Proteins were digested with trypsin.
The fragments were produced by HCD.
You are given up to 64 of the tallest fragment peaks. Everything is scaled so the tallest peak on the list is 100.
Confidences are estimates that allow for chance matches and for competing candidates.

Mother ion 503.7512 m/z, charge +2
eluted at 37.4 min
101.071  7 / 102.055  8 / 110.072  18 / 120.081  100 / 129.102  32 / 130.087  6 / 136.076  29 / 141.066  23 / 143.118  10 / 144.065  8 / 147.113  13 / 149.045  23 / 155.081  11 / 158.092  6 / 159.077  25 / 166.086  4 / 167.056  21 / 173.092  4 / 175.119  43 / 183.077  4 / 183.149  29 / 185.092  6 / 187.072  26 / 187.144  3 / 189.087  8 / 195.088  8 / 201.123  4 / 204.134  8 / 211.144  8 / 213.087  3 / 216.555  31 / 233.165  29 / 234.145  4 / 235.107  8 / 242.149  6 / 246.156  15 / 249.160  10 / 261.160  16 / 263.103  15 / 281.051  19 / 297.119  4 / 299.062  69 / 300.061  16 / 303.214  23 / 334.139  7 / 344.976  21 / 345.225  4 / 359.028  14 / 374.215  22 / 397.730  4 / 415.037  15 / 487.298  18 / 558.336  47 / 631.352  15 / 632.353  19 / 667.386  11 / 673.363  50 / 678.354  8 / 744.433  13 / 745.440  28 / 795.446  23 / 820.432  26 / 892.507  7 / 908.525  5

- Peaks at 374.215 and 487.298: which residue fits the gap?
  The gap is 113.083, which matches leucine or isoleucine (L/I), residue mass 113.084.

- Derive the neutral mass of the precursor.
  A neutral mass of 1005.488 Da follows from (m/z − 1.00728) × 2.

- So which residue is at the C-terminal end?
  Arginine, written R.

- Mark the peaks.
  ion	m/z
y1 +R	175.119
y2 +A	246.156
y3 +Q	374.215
y4 +L	487.298
y5 +A	558.336
y6 +D	673.363
y7 +F	820.432
b2 +GE	187.072
b3 +F	334.139
y1-NH3	158.092
a2	159.077
immonium Q	101.071
immonium E	102.055
immonium F	120.081

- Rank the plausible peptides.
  {"GEFDALQAR": "near certain, 99%"}

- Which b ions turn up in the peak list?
  b2 and b3.

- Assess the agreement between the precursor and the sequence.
  Computed m/z 503.7513, giving -0.1 ppm error.